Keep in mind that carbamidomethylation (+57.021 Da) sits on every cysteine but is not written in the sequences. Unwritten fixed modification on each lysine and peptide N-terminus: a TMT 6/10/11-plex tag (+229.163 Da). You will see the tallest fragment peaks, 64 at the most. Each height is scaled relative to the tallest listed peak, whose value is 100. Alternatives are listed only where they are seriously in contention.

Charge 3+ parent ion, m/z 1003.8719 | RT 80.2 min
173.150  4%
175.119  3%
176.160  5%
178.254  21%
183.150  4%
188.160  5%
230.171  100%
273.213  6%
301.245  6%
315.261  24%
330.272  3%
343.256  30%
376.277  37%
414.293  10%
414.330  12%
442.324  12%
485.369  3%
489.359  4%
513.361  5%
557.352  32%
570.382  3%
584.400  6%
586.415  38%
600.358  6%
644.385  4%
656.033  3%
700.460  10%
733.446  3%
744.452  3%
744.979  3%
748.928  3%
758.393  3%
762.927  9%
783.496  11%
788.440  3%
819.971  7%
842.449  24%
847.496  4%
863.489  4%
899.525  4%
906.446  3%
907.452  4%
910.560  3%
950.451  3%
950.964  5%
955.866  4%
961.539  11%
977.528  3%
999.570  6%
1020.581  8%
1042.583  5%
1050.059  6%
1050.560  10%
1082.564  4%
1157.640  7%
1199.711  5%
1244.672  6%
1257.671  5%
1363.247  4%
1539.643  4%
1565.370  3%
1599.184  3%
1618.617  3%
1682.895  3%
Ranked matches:
  LVDSM[+15.9949]DKPGGNISGTTDM[+15.9949]NPIK (prob. 90%)
Theoretical neutral mass: 3008.5767 Da; Intensity explained: 63%; Cleavages seen: 10 of 21; From protein: ABC transporter substrate-binding protein (Dhaf_2828, B8FXD3); Position in protein: 146-167; Species: Desulfitobacterium hafniense; Measured neutral mass: 3008.594 Da
Ion assignments:
  376.277 y1
  489.359 y2
  586.415 y3
  700.460 y4
  847.496 y5
  343.256 b1
  442.324 b2
  557.352 b3
  644.385 b4
  906.446 b6
  783.496 y5-CH4SO
  999.570 y7-CH4SO
  1157.640 y9-CH4SO
  1244.672 y10-CH4SO
  1682.895 y15-CH4SO
  842.449 b6-CH4SO
  1199.711 b7-CH4SO
  315.261 a1
  414.330 a2
  230.171 tag ion

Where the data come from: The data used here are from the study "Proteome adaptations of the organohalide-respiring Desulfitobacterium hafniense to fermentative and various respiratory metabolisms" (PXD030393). Sample: Desulfitobacterium hafniense DCB-2. Desulfitobacterium hafniense strain DCB-2 was grown in six conditions (pyruvate fermentation and five respiratory combinations of electron donors: pyruvate, lactate, H2; and acceptors: fumarate, the organohalide 3-chloro-4-hydroxyphenylacetate) to identify proteins linked to each energy metabolism. Triplicate cultures (18 samples) were split over two TMT10plex sets with a pooled bridge channel, each set fractionated into 12 OFF-Gel fractions. Sample conditions: strain: DCB-2; material: cells; extract: OFF-Gel peptide fraction; fraction: 02. Protein digestion was performed with trypsin. Instrument: Orbitrap Fusion Lumos, HCD.